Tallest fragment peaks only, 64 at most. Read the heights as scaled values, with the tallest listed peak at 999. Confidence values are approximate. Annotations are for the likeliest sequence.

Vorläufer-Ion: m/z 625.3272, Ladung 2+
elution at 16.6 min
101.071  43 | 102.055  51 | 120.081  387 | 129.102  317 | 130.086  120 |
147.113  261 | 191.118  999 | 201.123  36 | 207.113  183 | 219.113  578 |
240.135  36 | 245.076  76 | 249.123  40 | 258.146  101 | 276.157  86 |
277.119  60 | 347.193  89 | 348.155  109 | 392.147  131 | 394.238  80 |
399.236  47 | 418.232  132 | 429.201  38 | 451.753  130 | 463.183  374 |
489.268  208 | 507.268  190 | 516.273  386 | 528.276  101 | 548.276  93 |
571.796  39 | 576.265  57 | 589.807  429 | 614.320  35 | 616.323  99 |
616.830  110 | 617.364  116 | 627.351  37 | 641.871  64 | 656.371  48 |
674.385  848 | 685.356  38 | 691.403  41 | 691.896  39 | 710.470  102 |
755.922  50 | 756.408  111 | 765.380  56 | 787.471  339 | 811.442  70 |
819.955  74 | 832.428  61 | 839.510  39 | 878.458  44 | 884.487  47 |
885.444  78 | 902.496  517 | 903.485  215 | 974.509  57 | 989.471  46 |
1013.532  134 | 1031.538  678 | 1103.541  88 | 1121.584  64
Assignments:
102.055	imm E
120.081	imm F
129.102	y(1)-H2O
130.086	y(1)-NH3
147.113	y(1)
191.118	a(2)
219.113	b(2)
245.076	ED internal
249.123	FE-CO internal
258.146	y(2)-H2O
276.157	y(2)
277.119	FE internal
347.193	y(3)
348.155	b(3)
392.147	FED internal
394.238	y(8)++
418.232	y(4)
451.753	y(9)++
463.183	b(4)
489.268	y(5)
507.268	y(10)-H2O++
516.273	y(10)++
548.276	a(5)
576.265	b(5)
589.807	y(11)++
616.323	prec-H2O++
616.830	prec-H2O++ M+1
617.364	y(6)
656.371	y(7)-H2O
674.385	y(7)
787.471	y(8)
832.428	b(8)
884.487	y(9)-H2O
885.444	b(9)-H2O
902.496	y(9)
1013.532	y(10)-H2O
1031.538	y(10)
1103.541	b(11)
Call: AFEDIGKAAAEK
Confidence in the match: near certain
Modifications: none
Monoisotopic mass: 1248.6350 Da
Precursor mass error: +3.9 ppm
Intensity explained: 84%
Bond coverage: 11 of 11
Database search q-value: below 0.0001
Protein match: Probable chemotaxis-related protein (MMP0932, Q6LYQ6)
Protein's organism: Methanococcus maripaludis
Precursor neutral mass: 1248.640 Da
Order taken from the database: none

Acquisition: Organisms in this study: Nitratidesulfovibrio vulgaris str. Hildenborough and Methanococcus maripaludis S2. For digestion, trypsin was used. Acquisition details: instrument Orbitrap Exploris 480, fragmentation HCD.